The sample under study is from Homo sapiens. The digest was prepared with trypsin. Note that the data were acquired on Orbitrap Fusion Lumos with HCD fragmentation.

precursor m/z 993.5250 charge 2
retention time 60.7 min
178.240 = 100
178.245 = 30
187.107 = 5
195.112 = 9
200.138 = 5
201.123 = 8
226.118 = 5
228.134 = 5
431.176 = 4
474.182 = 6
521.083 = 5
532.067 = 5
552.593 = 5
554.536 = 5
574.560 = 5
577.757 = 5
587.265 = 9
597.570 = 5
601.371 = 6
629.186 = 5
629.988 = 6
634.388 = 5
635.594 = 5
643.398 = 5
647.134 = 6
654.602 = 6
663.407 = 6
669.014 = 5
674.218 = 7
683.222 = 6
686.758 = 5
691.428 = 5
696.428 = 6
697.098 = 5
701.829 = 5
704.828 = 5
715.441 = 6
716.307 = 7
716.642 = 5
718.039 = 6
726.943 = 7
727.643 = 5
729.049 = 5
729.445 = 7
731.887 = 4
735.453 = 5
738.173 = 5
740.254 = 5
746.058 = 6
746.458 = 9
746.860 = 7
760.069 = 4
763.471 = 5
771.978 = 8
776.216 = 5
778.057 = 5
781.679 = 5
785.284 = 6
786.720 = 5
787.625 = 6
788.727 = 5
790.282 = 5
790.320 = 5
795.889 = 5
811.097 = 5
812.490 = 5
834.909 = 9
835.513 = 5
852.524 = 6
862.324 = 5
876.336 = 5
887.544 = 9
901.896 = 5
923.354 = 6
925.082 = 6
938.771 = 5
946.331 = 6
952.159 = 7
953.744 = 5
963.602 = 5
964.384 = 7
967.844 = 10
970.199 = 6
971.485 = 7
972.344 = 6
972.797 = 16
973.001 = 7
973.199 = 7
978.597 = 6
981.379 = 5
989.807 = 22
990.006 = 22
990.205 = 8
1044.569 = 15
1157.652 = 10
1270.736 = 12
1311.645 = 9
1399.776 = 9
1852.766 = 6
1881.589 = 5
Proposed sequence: (carb)-TVDDLEIIYEELLHIK
Confidence: very low, 35%
Peak identities: 1044.569: y8; 1157.652: y9 +I; 1270.736: y10 +I; 1399.776: y11 +E; 474.182: b4; 587.265: b5 +L; 716.307: b6 +E; 226.118: b2-H2O